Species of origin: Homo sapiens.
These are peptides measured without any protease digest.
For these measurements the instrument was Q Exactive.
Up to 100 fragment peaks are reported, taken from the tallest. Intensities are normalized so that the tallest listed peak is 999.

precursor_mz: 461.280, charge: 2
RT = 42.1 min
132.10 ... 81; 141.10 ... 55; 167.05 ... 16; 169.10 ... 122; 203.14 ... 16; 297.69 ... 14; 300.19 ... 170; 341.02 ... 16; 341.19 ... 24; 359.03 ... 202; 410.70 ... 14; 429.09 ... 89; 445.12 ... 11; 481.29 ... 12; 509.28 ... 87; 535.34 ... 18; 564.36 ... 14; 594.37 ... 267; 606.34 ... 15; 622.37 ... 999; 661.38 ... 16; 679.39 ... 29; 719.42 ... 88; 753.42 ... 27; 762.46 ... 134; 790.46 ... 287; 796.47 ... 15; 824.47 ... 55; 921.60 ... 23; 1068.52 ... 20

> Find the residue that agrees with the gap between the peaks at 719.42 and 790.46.
A difference of 71.04 is observed; it matches alanine (A), residue mass 71.04.

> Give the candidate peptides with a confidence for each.
* SPRPALPAL (prob. 99%)

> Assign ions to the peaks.
132.10 y1 +L, 203.14 y2 +A, 300.19 y3 +P, 341.19 b3 +SPR, 509.28 b5 +PA, 622.37 b6 +L, 719.42 b7 +P, 790.46 b8 +A, 481.29 a5, 594.37 a6, 762.46 a8, 141.10 internal PA-28, 169.10 internal PA, 535.34 internal PRPAL

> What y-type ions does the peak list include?
y1, y2 and y3.

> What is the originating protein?
Intercellular adhesion molecule 1 (ICAM1, P05362), residues 5 to 13.

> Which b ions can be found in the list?
b3, b5, b6, b7 and b8.

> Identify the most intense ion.
The ion b6 gives the peak at m/z 622.37; it corresponds to the first 6 residues (SPRPAL), charge 1+.